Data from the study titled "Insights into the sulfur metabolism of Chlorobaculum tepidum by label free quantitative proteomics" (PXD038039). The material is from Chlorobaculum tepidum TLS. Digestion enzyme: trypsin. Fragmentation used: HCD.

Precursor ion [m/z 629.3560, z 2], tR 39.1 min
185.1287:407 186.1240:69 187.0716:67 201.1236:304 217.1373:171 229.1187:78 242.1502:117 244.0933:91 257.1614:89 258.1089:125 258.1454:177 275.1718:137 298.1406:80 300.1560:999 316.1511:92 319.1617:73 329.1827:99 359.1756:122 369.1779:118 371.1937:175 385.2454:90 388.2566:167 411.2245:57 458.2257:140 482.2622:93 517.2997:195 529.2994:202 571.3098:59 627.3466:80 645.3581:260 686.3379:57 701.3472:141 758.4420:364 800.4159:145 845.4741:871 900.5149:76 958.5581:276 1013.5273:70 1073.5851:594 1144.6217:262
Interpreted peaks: y2 = 275.1718, y3 = 388.2566, y4 = 517.2997, y5 = 645.3581, y6 = 758.4420, y7 = 845.4741, y8 = 958.5581, y9 = 1073.5851, y10 = 1144.6217, b2 = 185.1287, b3 = 300.1560, y2-H2O = 257.1614, y2-NH3 = 258.1454, y5-H2O = 627.3466, b5-H2O = 482.2622, int AD = 187.0716, int LS = 201.1236, int DL = 229.1187, int IQ = 242.1502, int QE = 258.1089, int DLS-H2O = 298.1406, int DLS = 316.1511, int SIQ = 329.1827, int IQE = 371.1937, int SIQE = 458.2257
ID: LADLSIQELQK
Confidence: 0.99
PTMs: none; Chemical formula: C55H96N14O19; Mass error: -0.1 ppm; Share of listed intensity explained: 80%; Backbone bonds with an ion: 9 of 10; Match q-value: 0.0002; Order not fixed by the main ion series: Q10-K11